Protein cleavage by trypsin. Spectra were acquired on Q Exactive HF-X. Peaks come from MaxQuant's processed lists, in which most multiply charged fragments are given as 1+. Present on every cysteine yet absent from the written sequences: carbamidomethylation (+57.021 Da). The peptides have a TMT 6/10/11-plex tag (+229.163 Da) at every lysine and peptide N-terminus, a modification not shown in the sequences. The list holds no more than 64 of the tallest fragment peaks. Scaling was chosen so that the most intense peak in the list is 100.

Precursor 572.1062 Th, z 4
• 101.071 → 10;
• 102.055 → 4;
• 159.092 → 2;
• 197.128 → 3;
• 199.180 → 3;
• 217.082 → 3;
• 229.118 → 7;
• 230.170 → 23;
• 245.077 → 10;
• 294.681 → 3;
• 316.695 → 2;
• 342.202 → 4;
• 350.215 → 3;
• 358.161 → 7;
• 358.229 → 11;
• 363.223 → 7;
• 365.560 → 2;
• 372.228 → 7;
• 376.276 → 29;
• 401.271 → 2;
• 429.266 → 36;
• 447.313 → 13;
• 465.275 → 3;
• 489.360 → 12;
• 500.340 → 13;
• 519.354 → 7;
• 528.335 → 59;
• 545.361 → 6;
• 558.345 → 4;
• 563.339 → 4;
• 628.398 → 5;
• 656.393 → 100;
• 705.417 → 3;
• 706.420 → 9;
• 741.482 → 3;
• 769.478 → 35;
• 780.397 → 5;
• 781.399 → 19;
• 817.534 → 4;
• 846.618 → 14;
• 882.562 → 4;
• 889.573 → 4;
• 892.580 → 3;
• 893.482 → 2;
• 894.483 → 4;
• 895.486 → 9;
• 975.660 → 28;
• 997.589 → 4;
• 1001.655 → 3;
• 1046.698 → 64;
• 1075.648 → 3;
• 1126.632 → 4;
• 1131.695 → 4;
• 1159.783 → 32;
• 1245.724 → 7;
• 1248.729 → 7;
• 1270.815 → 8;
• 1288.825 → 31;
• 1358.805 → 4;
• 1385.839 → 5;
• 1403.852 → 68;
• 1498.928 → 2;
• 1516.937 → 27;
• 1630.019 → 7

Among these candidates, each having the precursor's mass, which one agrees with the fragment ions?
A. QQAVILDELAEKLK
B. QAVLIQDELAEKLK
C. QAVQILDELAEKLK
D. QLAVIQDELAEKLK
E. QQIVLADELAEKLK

C, namely QAVQILDELAEKLK.

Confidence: confident
Assignments:
m/z 376.276: y(1)
m/z 489.360: y(2)
m/z 846.618: y(3)
m/z 975.660: y(4)
m/z 1046.698: y(5)
m/z 1159.783: y(6)
m/z 1288.825: y(7)
m/z 1403.852: y(8)
m/z 1516.937: y(9)
m/z 1630.019: y(10)
m/z 358.229: b(1)
m/z 429.266: b(2)
m/z 528.335: b(3)
m/z 656.393: b(4)
m/z 769.478: b(5)
m/z 882.562: b(6)
m/z 997.589: b(7)
m/z 1126.632: b(8)
m/z 1270.815: y(7)-H2O
m/z 1385.839: y(8)-H2O
m/z 1498.928: y(9)-H2O
m/z 401.271: a(2)
m/z 500.340: a(3)
m/z 628.398: a(4)
m/z 741.482: a(5)
m/z 217.082: internal-DE-CO
m/z 229.118: internal-LD
m/z 245.077: internal-DE
m/z 342.202: internal-ILD
m/z 358.161: internal-LDE
m/z 558.345: internal-AEK
m/z 101.071: imm Q
m/z 102.055: imm E
m/z 230.170: tag ion